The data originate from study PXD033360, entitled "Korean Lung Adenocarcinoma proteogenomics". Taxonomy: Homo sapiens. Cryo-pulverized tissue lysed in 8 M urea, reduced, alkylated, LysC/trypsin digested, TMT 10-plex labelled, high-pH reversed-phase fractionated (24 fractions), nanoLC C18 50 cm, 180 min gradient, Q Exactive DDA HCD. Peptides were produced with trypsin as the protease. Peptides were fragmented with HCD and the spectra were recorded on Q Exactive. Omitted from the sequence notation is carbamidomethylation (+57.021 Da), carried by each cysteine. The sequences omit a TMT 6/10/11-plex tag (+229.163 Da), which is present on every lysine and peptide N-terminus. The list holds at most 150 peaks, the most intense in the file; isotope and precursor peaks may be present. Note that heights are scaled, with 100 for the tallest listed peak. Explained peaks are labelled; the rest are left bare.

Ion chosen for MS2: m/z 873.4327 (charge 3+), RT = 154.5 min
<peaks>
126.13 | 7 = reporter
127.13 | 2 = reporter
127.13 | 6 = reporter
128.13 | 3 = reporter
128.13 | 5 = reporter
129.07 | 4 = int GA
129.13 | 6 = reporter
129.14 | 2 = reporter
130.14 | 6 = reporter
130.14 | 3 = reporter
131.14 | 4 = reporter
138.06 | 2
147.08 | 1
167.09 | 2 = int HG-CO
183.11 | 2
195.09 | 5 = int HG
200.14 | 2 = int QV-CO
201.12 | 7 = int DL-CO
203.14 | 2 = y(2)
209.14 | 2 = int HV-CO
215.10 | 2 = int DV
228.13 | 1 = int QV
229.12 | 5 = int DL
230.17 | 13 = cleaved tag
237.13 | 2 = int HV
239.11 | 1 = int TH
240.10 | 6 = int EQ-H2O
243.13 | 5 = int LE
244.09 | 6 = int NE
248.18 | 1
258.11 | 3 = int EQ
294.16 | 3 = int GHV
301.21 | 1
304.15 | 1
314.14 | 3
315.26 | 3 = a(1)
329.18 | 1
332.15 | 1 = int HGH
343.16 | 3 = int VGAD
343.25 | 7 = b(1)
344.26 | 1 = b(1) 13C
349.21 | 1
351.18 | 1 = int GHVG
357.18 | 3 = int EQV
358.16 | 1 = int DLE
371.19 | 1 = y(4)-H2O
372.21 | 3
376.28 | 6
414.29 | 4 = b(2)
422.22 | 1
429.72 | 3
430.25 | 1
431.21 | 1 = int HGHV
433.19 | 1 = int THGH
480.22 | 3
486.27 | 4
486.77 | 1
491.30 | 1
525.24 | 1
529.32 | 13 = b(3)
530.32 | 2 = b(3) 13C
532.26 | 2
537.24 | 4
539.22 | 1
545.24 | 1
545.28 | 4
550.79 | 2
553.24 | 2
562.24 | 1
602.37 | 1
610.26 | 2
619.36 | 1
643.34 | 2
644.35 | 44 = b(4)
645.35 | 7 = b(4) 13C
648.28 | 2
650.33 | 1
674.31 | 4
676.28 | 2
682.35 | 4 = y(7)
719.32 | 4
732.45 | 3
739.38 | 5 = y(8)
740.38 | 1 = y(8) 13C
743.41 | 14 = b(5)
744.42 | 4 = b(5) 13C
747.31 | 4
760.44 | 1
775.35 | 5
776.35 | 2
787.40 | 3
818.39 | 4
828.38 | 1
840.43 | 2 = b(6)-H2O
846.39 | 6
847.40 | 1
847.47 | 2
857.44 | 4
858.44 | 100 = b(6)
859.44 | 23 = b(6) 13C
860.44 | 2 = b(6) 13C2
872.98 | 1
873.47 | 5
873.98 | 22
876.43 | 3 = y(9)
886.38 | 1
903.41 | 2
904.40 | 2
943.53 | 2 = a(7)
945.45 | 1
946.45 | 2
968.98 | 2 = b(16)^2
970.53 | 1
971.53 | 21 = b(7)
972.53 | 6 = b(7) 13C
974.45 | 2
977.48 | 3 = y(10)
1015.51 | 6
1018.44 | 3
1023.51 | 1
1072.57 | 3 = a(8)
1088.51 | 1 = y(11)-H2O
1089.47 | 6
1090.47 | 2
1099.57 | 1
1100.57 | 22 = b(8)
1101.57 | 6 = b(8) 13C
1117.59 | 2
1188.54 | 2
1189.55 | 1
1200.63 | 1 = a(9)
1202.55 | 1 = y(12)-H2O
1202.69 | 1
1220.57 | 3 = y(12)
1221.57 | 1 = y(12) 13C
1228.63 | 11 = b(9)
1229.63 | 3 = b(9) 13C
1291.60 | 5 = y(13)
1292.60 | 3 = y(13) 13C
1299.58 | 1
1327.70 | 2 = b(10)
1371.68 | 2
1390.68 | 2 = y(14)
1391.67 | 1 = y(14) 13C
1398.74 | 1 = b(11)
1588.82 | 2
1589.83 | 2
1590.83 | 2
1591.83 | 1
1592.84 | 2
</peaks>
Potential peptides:
- LADDVDLEQVANETHGHVGADLA [99%]
Elemental formula: C108[13C]4H177N30[15N]O41
Calculated mass: 2617.2823 Da
Mass error: -2.3 ppm
Cleavages seen: 16 of 22
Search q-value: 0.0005
Protein match: Transitional endoplasmic reticulum ATPase (VCP, P55072)
Protein positions: 390-412
Protein's organism: Homo sapiens
Neutral mass: 2617.276 Da